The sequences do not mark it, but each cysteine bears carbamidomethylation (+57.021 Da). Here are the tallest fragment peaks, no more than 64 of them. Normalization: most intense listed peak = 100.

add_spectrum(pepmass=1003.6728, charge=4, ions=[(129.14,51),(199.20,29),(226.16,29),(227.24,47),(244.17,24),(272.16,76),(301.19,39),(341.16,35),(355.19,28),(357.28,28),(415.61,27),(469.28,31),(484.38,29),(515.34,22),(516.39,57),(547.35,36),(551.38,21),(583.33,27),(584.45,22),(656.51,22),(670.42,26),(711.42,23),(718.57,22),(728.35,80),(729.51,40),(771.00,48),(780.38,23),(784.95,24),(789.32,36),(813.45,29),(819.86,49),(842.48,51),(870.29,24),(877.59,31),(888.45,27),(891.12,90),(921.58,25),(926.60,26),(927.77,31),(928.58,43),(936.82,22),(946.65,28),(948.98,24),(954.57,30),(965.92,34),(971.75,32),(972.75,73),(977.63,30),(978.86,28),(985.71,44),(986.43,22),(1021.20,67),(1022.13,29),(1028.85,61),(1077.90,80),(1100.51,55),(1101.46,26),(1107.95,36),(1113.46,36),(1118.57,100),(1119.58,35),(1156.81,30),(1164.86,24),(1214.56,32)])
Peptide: EDEKGDDVDDPENQNSALADTDASGGLTKES[Phospho]PDTNGPK (prob. 80%) / EDEKGDDVDDPENQNSALADTDAS[Phospho]GGLTKESPDTNGPK (prob. 10%) / EDEKGDDVDDPENQNSALADTDASGGLT[Phospho]KESPDTNGPK (prob. 5%)
The site of the modification is ambiguous.
Organism: Homo sapiens
Peak annotations (top candidate):
y1-H2O: 129.14
y2-H2O: 226.16
y2: 244.17
y3: 301.19
y5: 516.39
y7-NH3: 711.42
y7: 728.35
y7 iso1: 729.51
b7: 789.32
b8-H2O: 870.29
y17++: 877.59
b8: 888.45
y19++: 985.71
b9-NH3 or b18++: 986.43
y20++: 1021.20
y21++: 1077.90
y22++ or y32+++: 1113.46
b10: 1118.57
b10 iso1: 1119.58
y23++: 1156.81
y24-H3PO4++ or y34-H2O+++: 1164.86

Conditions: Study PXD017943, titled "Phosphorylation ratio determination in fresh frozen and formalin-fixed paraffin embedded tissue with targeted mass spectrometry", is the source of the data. The biological material was derived from Homo sapiens. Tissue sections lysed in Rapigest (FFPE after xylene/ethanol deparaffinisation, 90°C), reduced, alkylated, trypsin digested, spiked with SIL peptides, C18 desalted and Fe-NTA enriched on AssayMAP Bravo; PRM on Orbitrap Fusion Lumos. Sample conditions: material: fresh frozen brain tissue; clinical group: normal brain. Instrument used: Orbitrap Fusion Lumos. MS2 resolution: low (0.5 m/z tolerance).